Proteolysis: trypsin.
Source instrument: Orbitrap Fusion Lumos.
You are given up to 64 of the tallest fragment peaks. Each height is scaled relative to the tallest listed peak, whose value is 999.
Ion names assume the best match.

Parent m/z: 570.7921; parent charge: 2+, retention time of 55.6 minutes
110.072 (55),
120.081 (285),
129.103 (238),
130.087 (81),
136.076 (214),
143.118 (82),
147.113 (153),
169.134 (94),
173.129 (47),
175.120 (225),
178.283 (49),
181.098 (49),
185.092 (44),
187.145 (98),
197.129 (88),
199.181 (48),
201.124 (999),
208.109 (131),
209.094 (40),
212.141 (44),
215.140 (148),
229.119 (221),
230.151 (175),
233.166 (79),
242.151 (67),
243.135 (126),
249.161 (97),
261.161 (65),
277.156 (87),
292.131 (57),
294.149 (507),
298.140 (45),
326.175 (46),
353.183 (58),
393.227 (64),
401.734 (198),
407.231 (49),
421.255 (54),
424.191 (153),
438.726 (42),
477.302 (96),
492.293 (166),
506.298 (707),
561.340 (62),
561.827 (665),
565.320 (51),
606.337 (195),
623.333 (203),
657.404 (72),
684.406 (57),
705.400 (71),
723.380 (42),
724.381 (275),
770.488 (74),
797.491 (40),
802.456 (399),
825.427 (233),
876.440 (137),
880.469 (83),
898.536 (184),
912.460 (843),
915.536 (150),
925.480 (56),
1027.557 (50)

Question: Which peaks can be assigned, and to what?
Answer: y1 = 175.120, y3 = 421.255, y4 = 492.293, y5 = 623.333, y6 = 724.381, y7 = 825.427, y8 = 912.460, b2 = 229.119, b3-H2O = 298.140, a2 = 201.124, imm F = 120.081

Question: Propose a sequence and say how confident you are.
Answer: DISTTMAFVR
Estimated confidence: firm

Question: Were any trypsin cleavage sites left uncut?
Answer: No missed sites.

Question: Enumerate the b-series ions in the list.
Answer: b2.

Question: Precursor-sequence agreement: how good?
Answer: Calculated m/z: 570.7895; error: +4.5 ppm.

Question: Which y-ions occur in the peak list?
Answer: y1, y3, y4, y5, y6, y7 and y8.